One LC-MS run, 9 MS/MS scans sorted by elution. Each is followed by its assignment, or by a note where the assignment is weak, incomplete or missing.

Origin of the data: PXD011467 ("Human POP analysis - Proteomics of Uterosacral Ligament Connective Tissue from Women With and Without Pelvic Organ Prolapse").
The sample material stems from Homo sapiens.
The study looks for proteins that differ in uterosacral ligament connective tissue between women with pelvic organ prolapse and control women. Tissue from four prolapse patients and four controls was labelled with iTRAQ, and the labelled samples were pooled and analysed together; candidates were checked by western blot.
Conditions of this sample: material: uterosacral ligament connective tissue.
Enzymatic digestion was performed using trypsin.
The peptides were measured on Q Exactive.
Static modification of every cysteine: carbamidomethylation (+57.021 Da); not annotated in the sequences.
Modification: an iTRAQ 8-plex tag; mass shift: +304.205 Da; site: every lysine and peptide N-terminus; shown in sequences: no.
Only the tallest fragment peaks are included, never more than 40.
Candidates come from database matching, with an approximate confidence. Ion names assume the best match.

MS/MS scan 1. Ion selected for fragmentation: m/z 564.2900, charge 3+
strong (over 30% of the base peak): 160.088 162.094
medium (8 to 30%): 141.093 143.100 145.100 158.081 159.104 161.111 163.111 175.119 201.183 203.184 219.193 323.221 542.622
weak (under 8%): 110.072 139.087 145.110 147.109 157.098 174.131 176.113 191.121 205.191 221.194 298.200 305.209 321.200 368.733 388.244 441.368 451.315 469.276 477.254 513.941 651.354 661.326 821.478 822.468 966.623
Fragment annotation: -
Shortlist: not identified

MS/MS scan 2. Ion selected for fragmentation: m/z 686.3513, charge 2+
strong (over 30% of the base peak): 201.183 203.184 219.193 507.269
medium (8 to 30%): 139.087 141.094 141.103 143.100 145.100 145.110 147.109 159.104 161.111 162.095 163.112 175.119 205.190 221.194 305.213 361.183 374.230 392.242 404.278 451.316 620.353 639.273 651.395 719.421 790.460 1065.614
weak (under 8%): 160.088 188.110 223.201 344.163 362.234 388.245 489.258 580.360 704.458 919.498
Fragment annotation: 175.119 -> y1, 361.183 -> y3, 639.273 -> y5, 344.163 -> y3-NH3, 305.213 -> cleaved tag
Shortlist:
1. TVIDYN[Deamidated]GER (45%)
2. other (55%)

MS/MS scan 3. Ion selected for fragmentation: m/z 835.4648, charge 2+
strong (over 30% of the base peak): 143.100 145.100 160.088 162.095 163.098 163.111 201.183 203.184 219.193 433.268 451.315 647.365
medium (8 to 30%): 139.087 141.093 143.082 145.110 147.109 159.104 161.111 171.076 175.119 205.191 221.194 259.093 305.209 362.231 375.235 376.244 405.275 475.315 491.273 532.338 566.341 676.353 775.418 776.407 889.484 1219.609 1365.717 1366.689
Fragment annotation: 451.315 -> y1, 566.341 -> y2, 433.268 -> b1, 532.338 -> b2, 647.365 -> b3, 776.407 -> b4, 889.484 -> b5, 1219.609 -> b8, 405.275 -> a1, 305.209 -> cleaved tag
Shortlist:
1. QVDQ[Deamidated]LTNDK (90%)
PTMs: deamidation on Q4
Precursor error: +0.4 ppm
Bond coverage: 7 of 8
Source protein: Vimentin (VIM, P08670)
Stretches of unproven order: T6-N7

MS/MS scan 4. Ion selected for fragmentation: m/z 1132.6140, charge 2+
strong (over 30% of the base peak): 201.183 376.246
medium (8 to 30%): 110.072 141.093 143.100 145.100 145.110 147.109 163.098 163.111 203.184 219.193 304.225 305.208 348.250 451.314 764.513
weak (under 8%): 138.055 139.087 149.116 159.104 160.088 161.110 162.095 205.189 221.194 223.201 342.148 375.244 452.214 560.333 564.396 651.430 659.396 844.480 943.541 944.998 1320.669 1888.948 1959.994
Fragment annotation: 451.314 -> y1, 564.396 -> y2, 651.430 -> y3, 764.513 -> y4, 1320.669 -> y9, 376.246 -> b1, 560.333 -> b3, 659.396 -> b4, 844.480 -> b6, 943.541 -> b7, 348.250 -> a1, 110.072 -> imm H, 305.208 -> cleaved tag
Shortlist:
1. APSVANVGSHCDLSLK via the M+1 peak (99%)
PTMs: only the fixed ones
Bond coverage: 9 of 15
Source protein: Filamin-A (FLNA, P21333)
Stretches of unproven order: P2-S3, A5-N6, G8-D12

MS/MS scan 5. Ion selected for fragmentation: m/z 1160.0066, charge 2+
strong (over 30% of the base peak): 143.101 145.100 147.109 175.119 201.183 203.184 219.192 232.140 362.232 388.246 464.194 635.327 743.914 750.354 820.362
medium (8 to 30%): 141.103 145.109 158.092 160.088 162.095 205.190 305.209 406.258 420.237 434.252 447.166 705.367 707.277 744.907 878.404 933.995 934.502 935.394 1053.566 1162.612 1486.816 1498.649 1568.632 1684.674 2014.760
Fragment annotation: 175.119 -> y1, 464.194 -> y3, 707.277 -> y5, 820.362 -> y6, 935.394 -> y7, 1568.632 -> y12, 406.258 -> b1, 635.327 -> b3, 750.354 -> b4, 878.404 -> b5, 1498.649 -> b10, 158.092 -> y1-NH3, 447.166 -> y3-NH3
Shortlist:
1. TNDDQTMCLDINECER via the M+1 peak (99%)
PTMs: only the fixed ones
Bond coverage: 9 of 15
Source protein: Fibrillin-1 (FBN1, P35555)
Stretches of unproven order: N2-D3, T6-L9, N12-E13, C14-E15

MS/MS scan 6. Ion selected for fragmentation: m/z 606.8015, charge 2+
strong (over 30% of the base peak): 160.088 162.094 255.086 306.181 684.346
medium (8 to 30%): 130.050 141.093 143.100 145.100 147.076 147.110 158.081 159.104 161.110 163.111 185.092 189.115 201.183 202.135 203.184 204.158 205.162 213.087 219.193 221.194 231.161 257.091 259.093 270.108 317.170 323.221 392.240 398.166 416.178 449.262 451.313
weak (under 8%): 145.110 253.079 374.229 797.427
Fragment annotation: 147.076 -> y1, 416.178 -> y4, 392.240 -> b1, 684.346 -> b3, 797.427 -> b4, 130.050 -> y1-NH3, 398.166 -> y4-H2O
Shortlist:
1. SYELPDGQ (55%)
2. other (45%)

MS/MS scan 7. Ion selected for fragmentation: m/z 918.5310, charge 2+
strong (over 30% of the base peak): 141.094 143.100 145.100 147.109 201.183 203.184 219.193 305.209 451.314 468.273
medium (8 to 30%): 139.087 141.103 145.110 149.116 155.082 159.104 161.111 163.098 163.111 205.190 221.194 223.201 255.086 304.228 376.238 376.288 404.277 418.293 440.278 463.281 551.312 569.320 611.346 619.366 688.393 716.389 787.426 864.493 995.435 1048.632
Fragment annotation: 451.314 -> y1, 1048.632 -> y7, 468.273 -> b1, 569.320 -> b2, 716.389 -> b3, 787.426 -> b4, 551.312 -> b2-H2O, 440.278 -> a1, 688.393 -> a3, 305.209 -> cleaved tag
Shortlist:
1. YTFAPSVSLNK via the M+1 peak (99%)
PTMs: only the fixed ones
Bond coverage: 5 of 10
Source protein: PDZ and LIM domain protein 7 (PDLIM7, Q9NR12)
Stretches of unproven order: P5-N10

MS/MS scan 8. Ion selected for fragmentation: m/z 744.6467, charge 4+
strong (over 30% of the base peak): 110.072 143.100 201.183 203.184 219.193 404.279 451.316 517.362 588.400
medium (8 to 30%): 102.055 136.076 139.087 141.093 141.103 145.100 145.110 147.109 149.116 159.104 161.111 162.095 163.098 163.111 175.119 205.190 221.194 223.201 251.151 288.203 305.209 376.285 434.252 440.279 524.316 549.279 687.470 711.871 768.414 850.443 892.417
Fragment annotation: 451.316 -> y1, 434.252 -> b1, 549.279 -> b2, 892.417 -> b5, 102.055 -> imm E, 136.076 -> imm Y
Shortlist:
1. EDLDDAFKDDRFPEYGK via the M+3 peak (40%)
2. other (60%)

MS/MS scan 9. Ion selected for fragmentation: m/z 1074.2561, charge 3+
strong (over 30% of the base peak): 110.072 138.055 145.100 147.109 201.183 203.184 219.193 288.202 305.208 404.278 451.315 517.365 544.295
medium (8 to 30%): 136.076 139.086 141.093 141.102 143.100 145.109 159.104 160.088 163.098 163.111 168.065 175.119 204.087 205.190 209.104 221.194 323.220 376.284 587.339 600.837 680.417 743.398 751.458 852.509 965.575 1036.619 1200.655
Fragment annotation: 451.315 -> y1, 680.417 -> y3, 751.458 -> y4, 852.509 -> y5, 965.575 -> y6, 1036.619 -> y7, 587.339 -> y8^2, 404.278 -> b1, 517.365 -> b2, 544.295 -> b7^2, 1200.655 -> b8, 600.837 -> b8^2, 743.398 -> b11^2, 376.284 -> a1, 110.072 -> imm H, 305.208 -> cleaved tag
Shortlist:
1. VIHDNFGIVEGLM[Oxidation]TTVHAITATQK via the M+1 peak (95%)
PTMs: oxidation on M13
Bond coverage: 12 of 23
Source protein: Glyceraldehyde-3-phosphate dehydrogenase (GAPDH, P04406)
Stretches of unproven order: H3-G7, V9-G11, L12-V16, T22-Q23